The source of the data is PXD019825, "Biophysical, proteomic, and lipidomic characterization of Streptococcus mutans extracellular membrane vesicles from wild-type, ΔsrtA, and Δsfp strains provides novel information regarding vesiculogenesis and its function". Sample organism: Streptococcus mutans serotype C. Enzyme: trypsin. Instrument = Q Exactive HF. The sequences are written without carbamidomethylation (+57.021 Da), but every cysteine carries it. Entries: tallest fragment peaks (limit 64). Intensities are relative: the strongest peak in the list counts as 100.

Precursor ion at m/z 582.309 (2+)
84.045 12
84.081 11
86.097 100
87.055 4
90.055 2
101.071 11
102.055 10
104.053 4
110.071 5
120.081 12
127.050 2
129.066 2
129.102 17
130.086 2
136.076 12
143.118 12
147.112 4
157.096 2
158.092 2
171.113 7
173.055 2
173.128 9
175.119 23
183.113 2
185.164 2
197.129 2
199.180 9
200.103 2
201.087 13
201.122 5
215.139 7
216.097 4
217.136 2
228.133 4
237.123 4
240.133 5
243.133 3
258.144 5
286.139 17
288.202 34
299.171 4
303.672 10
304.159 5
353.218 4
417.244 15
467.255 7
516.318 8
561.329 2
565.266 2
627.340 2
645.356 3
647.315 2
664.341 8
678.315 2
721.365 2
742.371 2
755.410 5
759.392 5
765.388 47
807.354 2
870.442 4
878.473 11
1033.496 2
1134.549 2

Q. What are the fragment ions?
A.
Imm-L/I 86.10
y6 765.39
y2 288.20
y1 175.12
b3 286.14
Imm-F 120.08
y7 878.47
y5 664.34
internal-IT 215.14
a3 258.14
Imm-N 87.06
internal-TN 216.10
internal-IT-H2O 197.13
b2 173.06
y5-NH3 647.32
y1-NH3 158.09

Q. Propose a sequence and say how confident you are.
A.
  GDLITNFDIR - 99%